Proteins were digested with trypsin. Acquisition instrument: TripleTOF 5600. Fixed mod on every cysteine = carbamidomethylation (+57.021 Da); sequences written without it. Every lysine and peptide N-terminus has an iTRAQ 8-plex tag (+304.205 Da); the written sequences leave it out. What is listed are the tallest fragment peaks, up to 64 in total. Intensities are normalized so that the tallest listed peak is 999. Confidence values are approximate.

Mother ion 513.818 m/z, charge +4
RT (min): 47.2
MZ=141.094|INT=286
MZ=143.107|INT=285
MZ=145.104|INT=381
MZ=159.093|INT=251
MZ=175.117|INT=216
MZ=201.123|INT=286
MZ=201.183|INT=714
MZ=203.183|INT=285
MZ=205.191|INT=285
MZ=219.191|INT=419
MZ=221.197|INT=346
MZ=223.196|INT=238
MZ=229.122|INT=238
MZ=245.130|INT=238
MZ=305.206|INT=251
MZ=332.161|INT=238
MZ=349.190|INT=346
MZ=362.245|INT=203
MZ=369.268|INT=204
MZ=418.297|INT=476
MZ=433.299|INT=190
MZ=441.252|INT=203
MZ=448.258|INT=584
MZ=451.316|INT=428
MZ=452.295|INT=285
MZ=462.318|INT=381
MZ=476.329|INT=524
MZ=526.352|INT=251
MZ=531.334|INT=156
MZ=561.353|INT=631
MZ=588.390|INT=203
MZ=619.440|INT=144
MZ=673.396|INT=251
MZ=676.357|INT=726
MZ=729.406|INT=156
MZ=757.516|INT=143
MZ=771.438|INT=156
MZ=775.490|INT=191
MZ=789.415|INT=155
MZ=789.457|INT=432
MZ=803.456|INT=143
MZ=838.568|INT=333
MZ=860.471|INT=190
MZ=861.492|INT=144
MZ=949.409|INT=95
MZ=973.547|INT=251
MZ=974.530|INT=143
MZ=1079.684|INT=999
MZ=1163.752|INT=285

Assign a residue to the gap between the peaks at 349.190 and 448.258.
The spacing of 99.068 matches valine (V), whose residue mass is 99.068.

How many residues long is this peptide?
It has 13 residues.

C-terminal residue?
R (arginine).

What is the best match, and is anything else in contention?
- KTLQLALDLVSSR - 0.99

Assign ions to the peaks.
y1 at 175.117; y2-17 at 245.130; y3-17 at 332.161; y3 at 349.190; b1^2 at 369.268; y4 at 448.258; b3^2 at 476.329; b5-17^2 at 588.390; y6 at 676.357; y7-18 at 771.438; y7 at 789.457; b2 at 838.568; y8 at 860.471; b4 at 1079.684